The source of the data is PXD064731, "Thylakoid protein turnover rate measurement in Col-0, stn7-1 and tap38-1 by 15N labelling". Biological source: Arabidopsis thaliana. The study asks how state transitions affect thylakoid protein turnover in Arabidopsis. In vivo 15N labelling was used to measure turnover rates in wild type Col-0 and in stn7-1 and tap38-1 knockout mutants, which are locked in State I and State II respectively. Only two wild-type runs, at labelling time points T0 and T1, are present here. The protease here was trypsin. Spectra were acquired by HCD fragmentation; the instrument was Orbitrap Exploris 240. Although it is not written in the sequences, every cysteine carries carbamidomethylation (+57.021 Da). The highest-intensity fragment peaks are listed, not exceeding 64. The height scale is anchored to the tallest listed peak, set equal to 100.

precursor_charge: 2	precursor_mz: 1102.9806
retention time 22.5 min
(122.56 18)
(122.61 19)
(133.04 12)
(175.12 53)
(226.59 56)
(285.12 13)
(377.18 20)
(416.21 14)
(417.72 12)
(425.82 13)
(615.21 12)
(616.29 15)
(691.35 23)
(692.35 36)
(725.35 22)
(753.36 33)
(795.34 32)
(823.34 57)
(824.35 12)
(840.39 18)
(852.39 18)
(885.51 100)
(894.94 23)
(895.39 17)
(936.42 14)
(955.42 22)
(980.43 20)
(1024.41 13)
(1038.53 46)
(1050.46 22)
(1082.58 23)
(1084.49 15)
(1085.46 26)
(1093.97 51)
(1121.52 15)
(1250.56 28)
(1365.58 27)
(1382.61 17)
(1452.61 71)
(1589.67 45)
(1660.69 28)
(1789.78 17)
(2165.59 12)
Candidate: ASSGIEAHSDEANISNNMSDR
ID confidence: high, 99%
Runners-up: none in contention
Modified residues: none
Molecular formula: C85H137N29O38S
Calculated mass: 2203.9400 Da
Intensity explained: 53%
Observed mass: 2203.947 Da
Peak labels:
y1 175.12
y3 377.18
y7 823.34
y8 936.42
y9 1050.46
y10 1121.52
y11 1250.56
y12 1365.58
y13 1452.61
y14 1589.67
y14++ 795.34
y15 1660.69
y18++ 980.43
b5 416.21
b7 616.29
b8 753.36
b9 840.39
b10 955.42
b14 1382.61
b4-H2O 285.12
precursor-H2O++ 1093.97